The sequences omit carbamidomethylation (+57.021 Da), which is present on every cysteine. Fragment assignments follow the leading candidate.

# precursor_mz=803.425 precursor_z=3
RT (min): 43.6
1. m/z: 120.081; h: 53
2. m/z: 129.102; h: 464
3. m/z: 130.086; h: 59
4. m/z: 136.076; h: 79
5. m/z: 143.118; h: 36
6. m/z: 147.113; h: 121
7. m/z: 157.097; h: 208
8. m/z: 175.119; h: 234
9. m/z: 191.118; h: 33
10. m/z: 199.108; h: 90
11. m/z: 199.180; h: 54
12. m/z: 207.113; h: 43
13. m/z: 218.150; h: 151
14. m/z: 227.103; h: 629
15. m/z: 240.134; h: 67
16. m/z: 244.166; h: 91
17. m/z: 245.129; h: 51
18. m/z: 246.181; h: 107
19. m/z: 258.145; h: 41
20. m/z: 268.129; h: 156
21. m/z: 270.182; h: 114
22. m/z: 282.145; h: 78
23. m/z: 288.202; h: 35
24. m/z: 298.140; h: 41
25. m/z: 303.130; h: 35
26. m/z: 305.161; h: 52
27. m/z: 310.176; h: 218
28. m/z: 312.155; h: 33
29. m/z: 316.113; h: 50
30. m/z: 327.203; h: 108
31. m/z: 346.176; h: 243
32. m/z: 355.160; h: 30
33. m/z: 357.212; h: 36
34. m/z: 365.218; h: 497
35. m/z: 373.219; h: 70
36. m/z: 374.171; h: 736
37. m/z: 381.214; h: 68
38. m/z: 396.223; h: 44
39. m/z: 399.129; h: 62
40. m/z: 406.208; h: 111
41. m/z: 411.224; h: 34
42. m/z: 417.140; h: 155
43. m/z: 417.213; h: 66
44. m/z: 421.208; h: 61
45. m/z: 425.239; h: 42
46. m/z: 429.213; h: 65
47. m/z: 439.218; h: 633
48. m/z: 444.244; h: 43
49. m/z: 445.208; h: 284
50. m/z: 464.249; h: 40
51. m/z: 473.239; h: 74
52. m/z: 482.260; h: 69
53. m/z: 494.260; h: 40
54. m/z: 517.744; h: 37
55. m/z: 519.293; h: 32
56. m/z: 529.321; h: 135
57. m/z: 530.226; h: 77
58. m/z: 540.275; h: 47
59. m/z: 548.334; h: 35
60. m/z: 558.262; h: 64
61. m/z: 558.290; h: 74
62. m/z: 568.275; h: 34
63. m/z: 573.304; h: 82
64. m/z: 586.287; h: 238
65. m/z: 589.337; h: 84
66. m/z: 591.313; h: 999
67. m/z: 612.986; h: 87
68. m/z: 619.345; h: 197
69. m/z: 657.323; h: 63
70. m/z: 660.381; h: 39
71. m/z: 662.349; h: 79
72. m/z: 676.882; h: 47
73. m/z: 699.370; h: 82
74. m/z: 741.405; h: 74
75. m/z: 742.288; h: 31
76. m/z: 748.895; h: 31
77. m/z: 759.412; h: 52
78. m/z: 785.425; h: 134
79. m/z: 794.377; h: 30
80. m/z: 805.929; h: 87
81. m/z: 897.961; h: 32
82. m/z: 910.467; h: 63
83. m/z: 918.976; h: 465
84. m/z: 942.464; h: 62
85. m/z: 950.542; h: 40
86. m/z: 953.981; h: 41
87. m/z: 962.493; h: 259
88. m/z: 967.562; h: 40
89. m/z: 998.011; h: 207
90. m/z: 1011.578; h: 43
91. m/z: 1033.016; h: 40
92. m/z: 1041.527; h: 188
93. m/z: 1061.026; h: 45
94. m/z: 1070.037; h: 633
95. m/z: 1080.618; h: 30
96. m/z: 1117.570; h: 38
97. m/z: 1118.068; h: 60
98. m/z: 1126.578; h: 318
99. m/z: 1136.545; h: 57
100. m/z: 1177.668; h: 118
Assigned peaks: {"175.119": "y1", "373.219": "y3", "529.321": "y4", "967.562": "y8", "548.334": "y9++", "676.882": "y11++", "741.405": "y12++", "805.929": "y13++", "918.976": "y15++", "962.493": "y16++", "998.011": "y17++", "1041.527": "y18++", "1070.037": "y19++", "1126.578": "y20++", "157.097": "b1", "270.182": "b2", "327.203": "b3", "1117.570": "b20++", "950.542": "y8-NH3", "910.467": "y15-NH3++", "953.981": "y16-NH3++", "1033.016": "y18-NH3++", "1061.026": "y19-H2O++", "1118.068": "y20-NH3++", "396.223": "b4-H2O", "129.102": "a1", "240.134": "internal LGS-H2O", "258.145": "internal LGS", "303.130": "internal GSAS", "742.288": "internal PEEEQE"}
Best match: [Carbamyl]-ILGSASPEEEQEKPILDRPTR
Estimated probability: 99%
Explained intensity: 33%; Bond coverage: 14 of 20; Protein's organism: Homo sapiens; Observed mass: 2407.253 Da; Residues the ladder does not order: P7-E8, Q11-E12, P14-D17, P19-T20

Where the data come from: The sample comes from Homo sapiens. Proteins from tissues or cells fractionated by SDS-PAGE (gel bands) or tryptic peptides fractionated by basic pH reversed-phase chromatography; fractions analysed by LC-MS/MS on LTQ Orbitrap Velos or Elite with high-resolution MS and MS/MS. Sample conditions: clinical group: histologically normal; time: adult; material: natural killer cells; extract: basic reversed-phase peptide fractionation; method: basic reversed-phase fractionation, LTQ Orbitrap Elite; fraction: 27. The protease here was trypsin. The spectra were recorded with HCD fragmentation.